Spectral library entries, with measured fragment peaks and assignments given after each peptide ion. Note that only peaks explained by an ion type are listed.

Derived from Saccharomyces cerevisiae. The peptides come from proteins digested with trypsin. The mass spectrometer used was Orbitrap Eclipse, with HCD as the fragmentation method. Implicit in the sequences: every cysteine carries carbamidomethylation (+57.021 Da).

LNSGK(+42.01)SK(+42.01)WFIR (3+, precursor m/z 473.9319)
peak 126.092 / 1.00 immonium K(ac)-NH3
peak 143.118 / 0.08 immonium K(ac)
peak 158.093 / 0.06 y1-NH3
peak 159.092 / 0.31 immonium W
peak 175.120 / 0.55 y1
peak 200.140 / 0.06 a2
peak 211.108 / 0.09 b2-NH3
peak 228.135 / 0.17 b2
peak 240.135 / 0.04 internal-K(+42.01)S-H2O
peak 258.145 / 0.10 internal-K(+42.01)S
peak 271.176 / 0.05 y2-NH3
peak 288.204 / 0.19 y2
peak 297.157 / 0.06 b3-H2O
peak 302.667 / 0.06 y4-NH3++
peak 306.161 / 0.05 b6-H2O++
peak 315.167 / 0.18 b3
peak 429.210 / 0.06 internal-NSGK(+42.01)
peak 435.272 / 0.70 y3
peak 525.268 / 0.06 b5-NH3
peak 542.293 / 0.06 b5
peak 604.321 / 0.06 y4-NH3
peak 611.316 / 0.07 b6-H2O
peak 621.351 / 0.93 y4
peak 791.457 / 0.21 y5
peak 878.488 / 0.48 y6
peak 1048.592 / 0.06 y7
peak 1105.613 / 0.08 y8
Estimated probability: 0.90